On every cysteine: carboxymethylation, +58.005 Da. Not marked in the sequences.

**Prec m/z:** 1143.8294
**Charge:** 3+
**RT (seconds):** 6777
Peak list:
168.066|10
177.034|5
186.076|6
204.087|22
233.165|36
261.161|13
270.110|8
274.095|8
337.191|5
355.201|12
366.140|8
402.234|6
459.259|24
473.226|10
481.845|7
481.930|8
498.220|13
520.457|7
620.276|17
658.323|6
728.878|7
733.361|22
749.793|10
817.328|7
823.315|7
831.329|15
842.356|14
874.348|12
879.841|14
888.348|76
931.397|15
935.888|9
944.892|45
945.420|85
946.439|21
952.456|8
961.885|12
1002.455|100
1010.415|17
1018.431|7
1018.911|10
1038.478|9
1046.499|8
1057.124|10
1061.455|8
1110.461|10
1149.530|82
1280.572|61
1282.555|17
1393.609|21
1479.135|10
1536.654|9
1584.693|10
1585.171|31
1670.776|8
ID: LFPDGLDQTDMHGDSEYNIMFGPDICGPGTK with an M+1 precursor
Conf.: weak
Not ruled out: LFPDGLDQ[+0.9840]TDMHGDSEYNIMFGPDICGPGTK - very weak; LFPDGLDQTDMHGDSEYN[+0.9840]IMFGPDICGPGTK - very weak
Source protein: Calreticulin (CALR, P28491)
Protein's organism: Sus scrofa
Interpreted peaks for the leading candidate: a2 = 233.165, b2 = 261.161, int(PDG) = 270.110, y4 = 402.234, y5 = 459.259, y9²⁺ = 473.226, int(PDGLD) = 498.220, y6 = 620.276, y7 = 733.361, y9 = 945.420, y10 = 1002.455, b18²⁺ = 1018.431, y11 = 1149.530, y12 = 1280.572, b23-NH3²⁺ = 1282.555, y25²⁺ = 1393.609, y29²⁺ = 1584.693, y15 = 1670.776

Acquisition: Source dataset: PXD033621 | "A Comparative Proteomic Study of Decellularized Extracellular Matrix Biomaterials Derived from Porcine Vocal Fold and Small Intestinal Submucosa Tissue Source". Sampled organism(s): Sus scrofa. The sample: material: vocal fold; treatment: decellularized. Digestion enzyme: trypsin. Run on Orbitrap Fusion.